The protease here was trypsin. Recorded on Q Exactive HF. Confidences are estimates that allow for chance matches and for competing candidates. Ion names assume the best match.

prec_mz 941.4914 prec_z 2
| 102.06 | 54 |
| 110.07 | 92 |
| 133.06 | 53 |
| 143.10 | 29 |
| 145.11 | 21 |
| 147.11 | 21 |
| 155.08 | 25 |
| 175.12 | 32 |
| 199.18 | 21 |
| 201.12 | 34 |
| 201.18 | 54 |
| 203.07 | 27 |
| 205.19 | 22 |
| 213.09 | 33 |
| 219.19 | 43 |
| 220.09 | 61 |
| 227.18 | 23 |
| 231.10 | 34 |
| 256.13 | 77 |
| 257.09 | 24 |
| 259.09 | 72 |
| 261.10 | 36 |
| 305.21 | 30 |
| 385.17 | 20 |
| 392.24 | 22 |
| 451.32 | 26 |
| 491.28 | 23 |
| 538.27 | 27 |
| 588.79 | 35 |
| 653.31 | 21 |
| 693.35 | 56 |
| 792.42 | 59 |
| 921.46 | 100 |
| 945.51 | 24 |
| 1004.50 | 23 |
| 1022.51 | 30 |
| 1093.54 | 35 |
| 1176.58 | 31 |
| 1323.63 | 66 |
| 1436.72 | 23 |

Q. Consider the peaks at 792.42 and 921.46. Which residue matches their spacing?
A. For a gap of 129.04, the match is glutamate (E), with residue mass 129.04.

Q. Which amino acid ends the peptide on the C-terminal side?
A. Asparagine, i.e. N.

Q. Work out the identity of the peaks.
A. {"imm E": 102.06, "y1": 133.06, "y2-NH3": 203.07, "y2": 220.09, "b1": 392.24, "b3": 693.35, "b4": 792.42, "b5": 921.46, "b6-H2O": 1004.50, "b6": 1022.51, "b7": 1093.54, "b8-H2O": 1176.58, "b9": 1323.63, "b10": 1436.72}

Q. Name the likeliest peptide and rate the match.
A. [iTRAQ8plex]-SWDVETATELLLSN
Confidence: 0.99
Alternatives: none in contention

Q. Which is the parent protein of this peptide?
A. Ubiquitin-conjugating enzyme E2 K (A0A3Q1FIR0), residues 187 to 200; number of other genes with the same peptide: 1.

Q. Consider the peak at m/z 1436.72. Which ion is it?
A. It is b10 at m/z 1436.72: the first 10 residues (SWDVETATEL), charge 1+.